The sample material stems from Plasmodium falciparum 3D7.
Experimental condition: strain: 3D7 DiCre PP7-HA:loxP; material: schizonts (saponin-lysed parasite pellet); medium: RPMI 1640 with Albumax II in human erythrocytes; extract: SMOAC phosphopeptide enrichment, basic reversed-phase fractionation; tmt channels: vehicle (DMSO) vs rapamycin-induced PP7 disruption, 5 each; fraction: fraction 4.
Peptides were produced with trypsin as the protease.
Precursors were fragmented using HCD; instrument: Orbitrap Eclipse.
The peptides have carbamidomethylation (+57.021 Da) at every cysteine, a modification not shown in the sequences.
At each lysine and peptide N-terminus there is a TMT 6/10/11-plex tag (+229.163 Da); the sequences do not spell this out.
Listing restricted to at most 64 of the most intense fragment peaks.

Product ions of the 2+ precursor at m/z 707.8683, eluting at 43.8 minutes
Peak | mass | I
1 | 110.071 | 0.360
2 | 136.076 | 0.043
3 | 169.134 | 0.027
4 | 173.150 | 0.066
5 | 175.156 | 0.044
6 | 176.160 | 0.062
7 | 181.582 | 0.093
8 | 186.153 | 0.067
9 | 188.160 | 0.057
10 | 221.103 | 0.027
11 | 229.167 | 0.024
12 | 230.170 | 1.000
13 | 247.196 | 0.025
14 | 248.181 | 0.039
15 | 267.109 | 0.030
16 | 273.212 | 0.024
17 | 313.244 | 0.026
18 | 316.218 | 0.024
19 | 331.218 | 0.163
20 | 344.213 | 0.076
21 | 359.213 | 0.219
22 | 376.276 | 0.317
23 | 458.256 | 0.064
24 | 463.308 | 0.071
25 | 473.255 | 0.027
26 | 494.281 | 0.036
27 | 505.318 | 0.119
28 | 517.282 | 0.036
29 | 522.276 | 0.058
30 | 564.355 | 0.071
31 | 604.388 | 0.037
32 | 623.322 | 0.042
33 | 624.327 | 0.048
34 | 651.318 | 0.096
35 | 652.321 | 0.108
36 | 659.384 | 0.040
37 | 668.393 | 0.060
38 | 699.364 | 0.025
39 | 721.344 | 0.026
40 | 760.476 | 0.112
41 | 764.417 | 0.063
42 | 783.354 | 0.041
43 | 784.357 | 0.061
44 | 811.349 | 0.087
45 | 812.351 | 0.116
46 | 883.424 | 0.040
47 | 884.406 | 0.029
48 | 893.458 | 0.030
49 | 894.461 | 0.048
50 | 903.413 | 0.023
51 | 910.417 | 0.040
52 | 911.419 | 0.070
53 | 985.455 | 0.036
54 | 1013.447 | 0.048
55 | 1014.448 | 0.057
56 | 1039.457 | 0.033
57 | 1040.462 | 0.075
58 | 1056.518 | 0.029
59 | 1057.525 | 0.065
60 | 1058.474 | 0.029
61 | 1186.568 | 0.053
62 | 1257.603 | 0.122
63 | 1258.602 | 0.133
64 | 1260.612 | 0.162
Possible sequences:
1. EYECVEK: high, 99%
Chemical formula: C56[13C]8H101N11[15N]2O20S | Monoisotopic mass: 1413.7216 Da | Share of listed intensity explained: 46% | Source protein: Heat shock protein 110 (PF3D7_0708800, Q8IC01) | Precursor neutral mass: 1413.722 Da
Explained peaks:
cleaved tag	230.170
y1	376.276
b1	359.213
a1	331.218
y2	505.318
b3	651.318
b4	811.349
y4	764.417
b2	522.276
immonium Y	136.076
a3	623.322
a4	783.354
b5	910.417
y3	604.388
a2	494.281
b6	1039.457
y5	893.458
y6	1056.518